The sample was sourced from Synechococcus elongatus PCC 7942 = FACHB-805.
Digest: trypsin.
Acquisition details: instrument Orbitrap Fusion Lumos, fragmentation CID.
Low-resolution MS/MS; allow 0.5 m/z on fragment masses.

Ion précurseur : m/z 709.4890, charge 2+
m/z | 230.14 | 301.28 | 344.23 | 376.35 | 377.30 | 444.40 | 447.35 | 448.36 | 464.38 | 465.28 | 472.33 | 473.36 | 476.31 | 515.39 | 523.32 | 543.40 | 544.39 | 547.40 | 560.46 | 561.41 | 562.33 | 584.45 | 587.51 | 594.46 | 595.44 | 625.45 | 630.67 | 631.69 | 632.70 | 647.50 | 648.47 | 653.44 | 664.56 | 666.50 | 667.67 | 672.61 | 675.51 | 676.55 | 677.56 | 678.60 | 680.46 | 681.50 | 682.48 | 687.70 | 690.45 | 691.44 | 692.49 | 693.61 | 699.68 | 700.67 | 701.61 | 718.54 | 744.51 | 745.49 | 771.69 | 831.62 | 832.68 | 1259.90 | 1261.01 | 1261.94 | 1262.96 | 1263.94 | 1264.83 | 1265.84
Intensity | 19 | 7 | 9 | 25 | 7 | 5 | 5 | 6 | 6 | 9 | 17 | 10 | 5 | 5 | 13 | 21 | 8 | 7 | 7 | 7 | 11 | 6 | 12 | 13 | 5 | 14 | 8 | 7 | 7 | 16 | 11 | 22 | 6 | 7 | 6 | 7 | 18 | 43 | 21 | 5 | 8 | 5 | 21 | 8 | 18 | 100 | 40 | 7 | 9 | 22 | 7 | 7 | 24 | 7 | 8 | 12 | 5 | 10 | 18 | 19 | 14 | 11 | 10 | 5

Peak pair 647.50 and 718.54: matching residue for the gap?
It works out to 71.04, which fits alanine (A) (residue mass 71.04).

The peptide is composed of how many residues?
7 residues.

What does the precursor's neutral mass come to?
1416.963 Da, where the mass equals 2 times (m/z − 1.00728).

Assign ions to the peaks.
y1+: 376.35
y1+ isotope: 377.30
y2-NH3+: 472.33
b1+: 587.51
y4+: 647.50
a2+: 672.61
b2-H2O+: 682.48
y5+: 718.54
b3+: 771.69
y6+: 831.62
y6+ isotope: 832.68

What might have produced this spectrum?
(tmt)-K(tmt)IAGTLK(tmt) (0.95)

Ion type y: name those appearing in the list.
y1, y4, y5 and y6.